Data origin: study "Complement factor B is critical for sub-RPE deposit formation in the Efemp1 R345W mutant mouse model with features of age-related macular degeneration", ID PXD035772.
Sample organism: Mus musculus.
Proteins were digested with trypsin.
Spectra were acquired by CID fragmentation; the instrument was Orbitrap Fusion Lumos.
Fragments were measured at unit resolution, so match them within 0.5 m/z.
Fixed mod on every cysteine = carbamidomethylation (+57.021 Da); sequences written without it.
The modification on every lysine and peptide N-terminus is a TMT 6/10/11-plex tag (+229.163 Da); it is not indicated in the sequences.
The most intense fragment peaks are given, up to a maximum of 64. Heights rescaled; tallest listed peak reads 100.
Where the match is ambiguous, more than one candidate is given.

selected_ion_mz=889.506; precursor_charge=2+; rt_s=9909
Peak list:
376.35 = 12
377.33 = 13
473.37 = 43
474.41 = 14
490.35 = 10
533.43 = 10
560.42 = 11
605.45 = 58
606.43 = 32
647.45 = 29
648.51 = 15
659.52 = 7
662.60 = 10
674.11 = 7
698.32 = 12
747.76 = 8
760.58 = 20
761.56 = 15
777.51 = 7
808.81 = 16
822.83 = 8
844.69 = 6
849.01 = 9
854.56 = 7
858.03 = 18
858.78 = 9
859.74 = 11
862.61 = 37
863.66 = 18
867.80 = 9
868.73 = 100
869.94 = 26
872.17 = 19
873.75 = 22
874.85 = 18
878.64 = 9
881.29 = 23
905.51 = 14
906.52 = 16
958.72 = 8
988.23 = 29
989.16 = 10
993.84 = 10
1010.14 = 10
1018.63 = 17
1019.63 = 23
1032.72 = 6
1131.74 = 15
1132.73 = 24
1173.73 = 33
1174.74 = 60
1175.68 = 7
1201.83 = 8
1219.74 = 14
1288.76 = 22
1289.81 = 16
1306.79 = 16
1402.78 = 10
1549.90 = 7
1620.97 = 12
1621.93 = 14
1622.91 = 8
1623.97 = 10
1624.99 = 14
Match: FLDGNEIISSPK
Assignment confidence: 99%
PTMs: only the fixed ones | Molecular formula: C75[13C]8H134N16[15N]2O24 | Calculated mass: 1777.0027 Da | Bonds covered: 9 of 11 | Species: Mus musculus | Neutral mass: 1776.997 Da | Residues whose order the peaks leave open: G4-E6
Ion assignments: 605.45 -> b3 | 473.37 -> y2 | 1173.73 -> y9 | 647.45 -> y4 | 1288.76 -> y10 | 873.75 -> y6 | 760.58 -> y5 | 1018.63 -> b7 | 1289.81 -> y10 isotope | 648.51 -> y4 isotope | 1131.74 -> b8 | 905.51 -> b6 | 474.41 -> y2 isotope | 377.33 -> b1 | 376.35 -> y1 | 560.42 -> y3 | 1402.78 -> b11 | 490.35 -> b2